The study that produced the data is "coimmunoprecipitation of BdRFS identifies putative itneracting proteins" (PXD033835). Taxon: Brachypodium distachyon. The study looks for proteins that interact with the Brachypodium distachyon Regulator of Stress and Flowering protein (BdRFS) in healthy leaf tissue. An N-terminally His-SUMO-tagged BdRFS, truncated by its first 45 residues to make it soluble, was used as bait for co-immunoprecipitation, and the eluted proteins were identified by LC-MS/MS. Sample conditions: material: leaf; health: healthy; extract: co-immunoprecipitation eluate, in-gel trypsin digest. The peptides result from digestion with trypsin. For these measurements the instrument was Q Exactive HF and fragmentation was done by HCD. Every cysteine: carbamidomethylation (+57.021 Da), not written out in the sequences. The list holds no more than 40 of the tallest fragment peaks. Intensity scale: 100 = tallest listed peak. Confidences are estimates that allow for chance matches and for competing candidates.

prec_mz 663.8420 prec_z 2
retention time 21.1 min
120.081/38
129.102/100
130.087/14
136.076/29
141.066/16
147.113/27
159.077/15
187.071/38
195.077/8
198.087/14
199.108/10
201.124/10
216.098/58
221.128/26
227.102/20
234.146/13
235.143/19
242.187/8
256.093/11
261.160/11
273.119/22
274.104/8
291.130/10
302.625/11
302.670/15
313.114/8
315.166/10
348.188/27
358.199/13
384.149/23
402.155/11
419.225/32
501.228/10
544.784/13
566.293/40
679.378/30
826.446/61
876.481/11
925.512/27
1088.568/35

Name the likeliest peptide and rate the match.
ADSQVFLFANSK, 99%

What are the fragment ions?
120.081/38 immonium F
129.102/100 y1-H2O
130.087/14 y1-NH3
136.076/29 ?
141.066/16 ?
147.113/27 y1
159.077/15 a2
187.071/38 b2
195.077/8 ?
198.087/14 int(SQ-H2O)
199.108/10 ?
201.124/10 ?
216.098/58 int(SQ)
221.128/26 ?
227.102/20 ?
234.146/13 y2
235.143/19 ?
242.187/8 ?
256.093/11 b3-H2O
261.160/11 int(FL)
273.119/22 int(ANS)
274.104/8 b3
291.130/10 ?
302.625/11 ?
302.670/15 ?
313.114/8 ?
315.166/10 int(SQV)
348.188/27 y3
358.199/13 ?
384.149/23 b4-H2O
402.155/11 ?
419.225/32 y4
501.228/10 b5
544.784/13 ?
566.293/40 y5
679.378/30 y6
826.446/61 y7
876.481/11 ?
925.512/27 y8
1088.568/35 ?

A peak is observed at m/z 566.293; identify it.
The ion at m/z 566.293 is y5, corresponding to the last 5 residues (FANSK), charge 1+.

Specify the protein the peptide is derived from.
TRASH domain-containing protein (LOC100832938, I1HSS3), residues 26 to 37; number of other genes with the same peptide: 2.

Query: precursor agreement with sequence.
The error is +5.9 ppm, given a calculated m/z of 663.8381.

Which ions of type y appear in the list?
y1, y2, y3, y4, y5, y6, y7 and y8.